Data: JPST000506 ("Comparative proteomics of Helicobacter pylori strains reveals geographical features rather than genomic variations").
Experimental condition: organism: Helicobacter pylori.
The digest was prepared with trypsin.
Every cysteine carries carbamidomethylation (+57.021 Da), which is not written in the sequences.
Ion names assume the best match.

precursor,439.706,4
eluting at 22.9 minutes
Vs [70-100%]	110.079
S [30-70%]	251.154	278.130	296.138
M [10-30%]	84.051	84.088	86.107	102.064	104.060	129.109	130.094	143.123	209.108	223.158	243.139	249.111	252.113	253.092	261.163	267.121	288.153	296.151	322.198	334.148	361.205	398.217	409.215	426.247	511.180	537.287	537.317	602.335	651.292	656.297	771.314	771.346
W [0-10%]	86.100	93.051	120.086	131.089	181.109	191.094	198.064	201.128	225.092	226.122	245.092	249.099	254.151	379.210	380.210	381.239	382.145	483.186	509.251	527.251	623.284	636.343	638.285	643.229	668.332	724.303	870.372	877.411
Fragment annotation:
  398.217 y3
  527.251 y4
  656.297 y5
  771.314 y6
  296.138 b3
  409.215 b4
  537.287 b5
  668.332 b6
  191.094 y3-NH3^2
  509.251 y4-H2O
  638.285 y5-H2O
  278.130 b3-H2O
  651.292 b6-NH3
  379.210 internal-HLQ
  511.180 internal-DEEH
Candidates:
1. SAHLQMM[+15.9949]AVDEEHNK (0.75)
2. SAHLQM[+15.9949]MAVDEEHNK (0.25)
Precursor neutral mass: 1754.795 Da